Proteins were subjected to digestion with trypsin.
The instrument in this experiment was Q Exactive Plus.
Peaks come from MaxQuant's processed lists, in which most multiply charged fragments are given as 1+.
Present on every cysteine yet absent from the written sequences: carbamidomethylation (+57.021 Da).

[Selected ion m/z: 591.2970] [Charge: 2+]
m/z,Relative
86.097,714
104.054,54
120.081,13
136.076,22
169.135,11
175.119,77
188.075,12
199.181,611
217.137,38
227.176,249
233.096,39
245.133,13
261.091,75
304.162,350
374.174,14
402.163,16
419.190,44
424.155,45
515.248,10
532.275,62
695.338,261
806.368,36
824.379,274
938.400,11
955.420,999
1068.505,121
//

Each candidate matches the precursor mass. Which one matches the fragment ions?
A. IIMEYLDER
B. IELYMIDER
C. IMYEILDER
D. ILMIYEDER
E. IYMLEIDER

(A)
The matched b and y ions number 9 for A, 5 for B, 6 for C, 7 for D and 5 for E.

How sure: 0.99
Assignments: 86.097 (imm L/I), 104.054 (imm M), 136.076 (imm Y), 175.119 (y1), 199.181 (a2), 217.137 (IM-CO internal), 227.176 (b2), 233.096 (ME-CO internal), 245.133 (IM internal), 261.091 (ME internal), 304.162 (y2), 374.174 (IME internal), 402.163 (y3-NH3), 419.190 (y3), 424.155 (MEY internal), 515.248 (y4-NH3), 532.275 (y4), 695.338 (y5), 806.368 (y6-H2O), 824.379 (y6), 938.400 (y7-NH3), 955.420 (y7), 1068.505 (y8)